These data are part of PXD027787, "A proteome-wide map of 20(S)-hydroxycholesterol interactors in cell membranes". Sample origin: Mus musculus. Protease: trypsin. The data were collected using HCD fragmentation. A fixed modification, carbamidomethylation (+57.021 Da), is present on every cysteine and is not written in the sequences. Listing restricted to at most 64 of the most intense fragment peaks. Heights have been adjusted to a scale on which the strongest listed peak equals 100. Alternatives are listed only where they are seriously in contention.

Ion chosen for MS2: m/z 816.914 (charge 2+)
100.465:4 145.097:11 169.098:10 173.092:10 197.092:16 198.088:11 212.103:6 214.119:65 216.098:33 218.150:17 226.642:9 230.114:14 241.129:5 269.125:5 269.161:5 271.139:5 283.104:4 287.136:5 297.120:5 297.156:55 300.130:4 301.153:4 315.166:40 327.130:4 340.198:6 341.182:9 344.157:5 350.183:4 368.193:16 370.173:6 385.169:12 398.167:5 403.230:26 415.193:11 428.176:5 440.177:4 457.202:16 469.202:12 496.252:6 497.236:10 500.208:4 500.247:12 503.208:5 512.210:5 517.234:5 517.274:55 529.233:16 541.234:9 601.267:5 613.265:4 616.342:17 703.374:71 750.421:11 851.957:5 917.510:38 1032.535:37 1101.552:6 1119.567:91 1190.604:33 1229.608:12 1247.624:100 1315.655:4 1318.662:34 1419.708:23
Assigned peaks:
145.097 → internal TA-CO
173.092 → internal TA
197.092 → b2-NH3
198.088 → internal NT-H2O
212.103 → internal TAG-H2O
214.119 → b2
216.098 → internal NT
218.150 → y2
230.114 → internal TAG
269.125 → internal NTA-H2O
271.139 → internal VNG
287.136 → internal NTA
297.156 → b3-H2O
300.130 → internal NGQ
301.153 → internal SVN
315.166 → b3
344.157 → internal NTAG
368.193 → b4-H2O
403.230 → y4
496.252 → b6-H2O
497.236 → b6-NH3
500.247 → y5-NH3
517.274 → y5
616.342 → y6
703.374 → y7
917.510 → y9
1032.535 → y10
1101.552 → y11-H2O
1119.567 → y11
1190.604 → y12
1229.608 → y13-H2O
1247.624 → y13
1318.662 → y14
1419.708 → y15
Proposed peptide: VNTAGASDTLSVNGQAK
Match probability: 99%
Could also be: none
Modifications: none | Calculated mass: 1631.8115 Da | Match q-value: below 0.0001 | Protein: Golgi resident protein GCP60 (Acbd3, Q8BMP6) | Residues: 320-336 | Order not fixed by the main ion series: V1-N2, T9-L10, G14-Q15, A16-K17